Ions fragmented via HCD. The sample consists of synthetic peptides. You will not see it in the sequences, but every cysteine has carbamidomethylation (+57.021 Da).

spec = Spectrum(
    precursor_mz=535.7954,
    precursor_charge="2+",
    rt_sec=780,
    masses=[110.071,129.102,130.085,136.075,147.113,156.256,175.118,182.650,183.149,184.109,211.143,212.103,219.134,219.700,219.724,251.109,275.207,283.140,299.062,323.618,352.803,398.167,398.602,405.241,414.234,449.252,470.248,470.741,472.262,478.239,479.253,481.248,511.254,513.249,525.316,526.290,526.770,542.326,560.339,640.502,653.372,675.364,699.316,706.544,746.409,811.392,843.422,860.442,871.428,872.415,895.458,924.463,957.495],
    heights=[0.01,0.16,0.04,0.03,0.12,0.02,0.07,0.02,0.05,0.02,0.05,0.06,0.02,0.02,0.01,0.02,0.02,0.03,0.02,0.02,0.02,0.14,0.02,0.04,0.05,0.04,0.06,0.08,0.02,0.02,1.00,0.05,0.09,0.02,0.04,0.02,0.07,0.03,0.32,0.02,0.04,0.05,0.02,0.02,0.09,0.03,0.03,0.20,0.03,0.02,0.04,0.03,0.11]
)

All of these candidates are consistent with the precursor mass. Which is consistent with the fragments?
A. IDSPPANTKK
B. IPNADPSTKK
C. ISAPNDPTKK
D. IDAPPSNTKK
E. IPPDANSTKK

B, that is, IPNADPSTKK.

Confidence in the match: 0.99
Peaks accounted for: 479.253 y9++, 560.339 y5+, 860.442 y8+, 129.102 y1-H2O+, 398.167 PNAD internal, 147.113 y1+, 957.495 y9+, 746.409 y7+, 511.254 b5+, 470.741 y9-NH3++, 470.248 y9-H2O++, 212.103 PN internal, 183.149 a2+, 414.234 PSTK internal, 675.364 y6+, 211.143 b2+, 130.085 y1-NH3+, 283.140 PNA internal, 924.463 b9+, 542.326 y5-H2O+, 843.422 y8-NH3+, 275.207 y2+, 184.109 PN-CO internal